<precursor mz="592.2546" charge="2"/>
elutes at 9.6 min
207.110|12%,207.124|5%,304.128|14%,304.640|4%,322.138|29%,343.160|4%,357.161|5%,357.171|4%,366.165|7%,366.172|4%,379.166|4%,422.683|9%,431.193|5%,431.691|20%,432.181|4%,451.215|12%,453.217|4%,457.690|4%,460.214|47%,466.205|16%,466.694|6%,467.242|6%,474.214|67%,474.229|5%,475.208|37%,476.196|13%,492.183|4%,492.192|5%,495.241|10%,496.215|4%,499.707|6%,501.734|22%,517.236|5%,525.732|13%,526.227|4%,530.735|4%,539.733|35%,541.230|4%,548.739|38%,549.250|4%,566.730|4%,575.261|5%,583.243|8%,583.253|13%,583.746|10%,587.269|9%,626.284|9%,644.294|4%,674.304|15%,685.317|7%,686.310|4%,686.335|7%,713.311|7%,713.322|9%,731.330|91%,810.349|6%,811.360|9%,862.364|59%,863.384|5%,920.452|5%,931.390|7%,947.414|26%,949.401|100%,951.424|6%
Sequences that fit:
  SFSMGSRGHMS, 99%
Formula: C47H74N16O16S2; Calculated monoisotopic mass: 1182.4910 Da; Share of listed intensity explained: 69%; Bond coverage: 9 of 10; Source protein: Seminal vesicle secretory protein 4 (Svs4, P18419); Species: Mus musculus; Precursor neutral mass: 1182.495 Da
Matched peaks: 207.11 a2; 304.13 b3-H2O; 322.14 b3; 357.16 y7-H2O++; 366.17 y7++; 422.68 y8-H2O++; 431.69 y8++; 466.21 y9-H2O++; 466.69 y9-NH3++; 474.21 b9++; 475.21 y9++; 492.19 b5-H2O; 530.74 b10-H2O++; 539.73 b10++; 548.74 y10++; 583.24 p-H2O++; 583.75 p-NH3++; 587.27 y5; 674.30 y6; 713.31 y7-H2O; 731.33 y7; 810.35 b8; 862.36 y8; 931.39 y9-H2O; 947.41 b9; 949.40 y9

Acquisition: Taxonomy: Mus musculus. Sample details: material: muscle; extract: endogenous peptide extract. Keep in mind that nobody digested this sample with a protease before measuring it. Acquisition was done on timsTOF HT.